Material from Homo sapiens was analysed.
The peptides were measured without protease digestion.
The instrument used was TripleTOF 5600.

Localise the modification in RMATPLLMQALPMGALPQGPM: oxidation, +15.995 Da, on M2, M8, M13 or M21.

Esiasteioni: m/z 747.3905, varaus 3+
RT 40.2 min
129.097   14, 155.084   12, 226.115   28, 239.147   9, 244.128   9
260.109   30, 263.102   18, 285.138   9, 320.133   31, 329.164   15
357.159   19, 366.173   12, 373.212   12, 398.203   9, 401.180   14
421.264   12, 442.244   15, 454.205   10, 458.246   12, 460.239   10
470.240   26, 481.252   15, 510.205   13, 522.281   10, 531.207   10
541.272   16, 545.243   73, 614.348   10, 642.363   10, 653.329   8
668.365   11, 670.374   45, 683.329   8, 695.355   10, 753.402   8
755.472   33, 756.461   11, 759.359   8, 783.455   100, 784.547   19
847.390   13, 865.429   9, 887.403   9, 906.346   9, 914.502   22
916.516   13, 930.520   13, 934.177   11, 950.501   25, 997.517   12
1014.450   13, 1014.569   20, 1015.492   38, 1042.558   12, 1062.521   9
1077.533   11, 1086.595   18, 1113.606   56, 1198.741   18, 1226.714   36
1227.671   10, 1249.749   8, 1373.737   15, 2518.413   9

Site assignment: M21 (RMATPLLMQALPMGALPQGPM[Oxidation]). ion(s): y2 at 263.102, y3 at 320.133 and y5 at 545.243 | fits: M21 | does not fit: M13. The ion evidence from y5 at 545.243, b10 at 1113.606 and b11 at 1226.714 matches a modified M21 and not a modification on M8. Modification at M21 explains y5 at 545.243, b7 at 783.455 and b10 at 1113.606; modification at M2 does not.

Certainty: very strong, 98%
Matched peaks: {"MGA internal": 260.109, "y2": 263.102, "y3": 320.133, "PMGA internal": 357.159, "b4-H2O": 442.244, "b4": 460.239, "PMGAL internal": 470.240, "y5": 545.243, "b6-NH3": 653.329, "b6": 670.374, "y20^3": 695.355, "a7": 755.472, "b7": 783.455, "b8": 914.502, "y10": 1014.450, "a9": 1014.569, "b9": 1042.558, "b10": 1113.606, "b11": 1226.714}